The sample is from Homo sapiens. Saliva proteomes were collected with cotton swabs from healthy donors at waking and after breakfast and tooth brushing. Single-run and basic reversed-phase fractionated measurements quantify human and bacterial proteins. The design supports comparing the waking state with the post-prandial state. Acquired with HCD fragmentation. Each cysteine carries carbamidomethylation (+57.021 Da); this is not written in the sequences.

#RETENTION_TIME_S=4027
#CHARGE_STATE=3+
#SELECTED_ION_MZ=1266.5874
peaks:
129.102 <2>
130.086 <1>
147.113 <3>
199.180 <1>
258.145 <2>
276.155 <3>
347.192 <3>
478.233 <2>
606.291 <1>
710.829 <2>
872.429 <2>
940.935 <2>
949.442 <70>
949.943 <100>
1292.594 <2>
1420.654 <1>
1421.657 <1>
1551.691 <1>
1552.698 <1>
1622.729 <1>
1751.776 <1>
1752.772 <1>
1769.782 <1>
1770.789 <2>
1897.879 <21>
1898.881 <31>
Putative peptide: TGGDVNVEM[Oxidation]DAAPGVDLSRILNEMRDQYEQMAEK (0.35); or TGGDVNVEMDAAPGVDLSRILNEM[Oxidation]RDQYEQMAEK (0.25)
Positional isomers that this scan does not fully resolve.
Ion assignments, assuming the first:
147.113,y_1
276.155,y_2
347.192,y_3
478.233,y_4
606.291,y_5
1897.879,y_15
949.442,y_15++
129.102,y_1-H2O
130.086,y_1-NH3
258.145,y_2-H2O
940.935,y_15-NH3++
949.943,y_15++ isotope
1898.881,y_15 isotope